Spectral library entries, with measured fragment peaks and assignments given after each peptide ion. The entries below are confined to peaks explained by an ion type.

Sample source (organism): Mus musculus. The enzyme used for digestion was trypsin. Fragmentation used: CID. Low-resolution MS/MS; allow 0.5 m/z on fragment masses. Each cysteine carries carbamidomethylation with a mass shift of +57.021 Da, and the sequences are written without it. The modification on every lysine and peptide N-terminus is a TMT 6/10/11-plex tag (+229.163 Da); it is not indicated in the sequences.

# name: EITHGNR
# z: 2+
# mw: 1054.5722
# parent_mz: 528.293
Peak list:
359.3=7.46 = b1
441.3=9.59 = b6^2+
472.2=6.13 = b2
483.2=3.79 = y4
519.6=100.00 = precursor-18^2+
573.4=3.28 = b3
584.3=4.84 = y5
697.3=8.48 = y6
710.3=6.58 = b4
881.4=11.49 = b6
$$$$
Posterior probability: 0.98

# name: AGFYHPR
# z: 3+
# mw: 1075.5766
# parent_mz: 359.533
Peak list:
110.2=14.59 = H immonium
120.1=5.04 = F immonium
136.2=20.54 = Y immonium
175.2=10.06 = y1
205.2=16.05 = y3^2+
272.2=100.00 = y2
286.7=7.61 = y4^2+
301.3=7.00 = b1
403.3=40.80 = b5^2+
409.4=45.26 = y3
505.3=51.17 = b3
506.3=4.59 = b3 M+1
668.4=67.19 = b4
$$$$
Posterior probability: 0.99

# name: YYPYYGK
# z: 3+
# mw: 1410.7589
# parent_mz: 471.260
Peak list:
136.0=6.31 = Y immonium
298.7=100.00 = y3^2+
376.3=12.39 = y1
377.3=2.50 = y1 M+1
408.7=61.28 = b4^2+
433.2=81.15 = y2
434.3=12.98 = y2 M+1
490.3=86.33 = b5^2+
518.8=15.11 = b6^2+
556.1=5.96 = b2
596.3=62.06 = y3
816.1=55.52 = b4
817.2=26.27 = b4 M+1
$$$$
Posterior probability: 0.98